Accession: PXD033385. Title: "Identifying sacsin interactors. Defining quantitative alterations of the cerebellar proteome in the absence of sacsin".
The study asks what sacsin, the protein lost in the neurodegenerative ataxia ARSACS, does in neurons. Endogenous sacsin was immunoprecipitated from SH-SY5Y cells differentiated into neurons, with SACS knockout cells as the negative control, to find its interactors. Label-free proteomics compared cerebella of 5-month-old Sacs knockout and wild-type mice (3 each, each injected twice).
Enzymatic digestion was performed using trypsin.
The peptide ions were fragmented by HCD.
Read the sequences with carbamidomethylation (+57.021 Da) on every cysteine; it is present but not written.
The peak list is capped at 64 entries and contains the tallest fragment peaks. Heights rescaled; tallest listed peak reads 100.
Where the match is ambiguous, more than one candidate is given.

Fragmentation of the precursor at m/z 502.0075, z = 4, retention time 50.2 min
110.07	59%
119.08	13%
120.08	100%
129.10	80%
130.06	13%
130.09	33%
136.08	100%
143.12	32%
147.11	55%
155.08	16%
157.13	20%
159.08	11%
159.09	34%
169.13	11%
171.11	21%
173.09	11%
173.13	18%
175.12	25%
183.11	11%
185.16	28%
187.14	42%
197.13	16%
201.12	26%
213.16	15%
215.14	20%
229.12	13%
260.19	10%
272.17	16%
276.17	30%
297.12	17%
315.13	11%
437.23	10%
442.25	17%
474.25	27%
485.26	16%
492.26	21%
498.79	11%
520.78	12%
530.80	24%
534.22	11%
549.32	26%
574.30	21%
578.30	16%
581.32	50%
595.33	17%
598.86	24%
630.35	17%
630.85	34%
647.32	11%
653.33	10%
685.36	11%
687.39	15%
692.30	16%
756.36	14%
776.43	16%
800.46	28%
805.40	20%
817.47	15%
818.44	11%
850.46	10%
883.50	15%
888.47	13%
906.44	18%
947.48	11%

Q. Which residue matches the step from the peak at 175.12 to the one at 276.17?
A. The residue mass of threonine (T) is 101.05, which matches the gap of 101.05.

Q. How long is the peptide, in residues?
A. A total of 18 residues.

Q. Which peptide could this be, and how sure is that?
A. EANMEGIVTIM[+15.9949]GLKPETR
Reliability: almost certain, 99%

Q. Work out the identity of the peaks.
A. y10++ at 581.32, y11++ at 630.85, y2 at 276.17, y7 at 800.46, y8++ at 474.25, y10-CH4SO++ at 549.32, y1 at 175.12, y11-CH4SO++ at 598.86, y9++ at 530.80, y8-CH4SO++ at 442.25, b3-H2O at 297.12, y5 at 630.35, y8-CH4SO at 883.50, y12++ at 687.39, b3 at 315.13, a2 at 173.09

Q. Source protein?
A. Neural cell adhesion molecule 1 (Ncam1, P13595, Mus musculus), residues 555 to 572.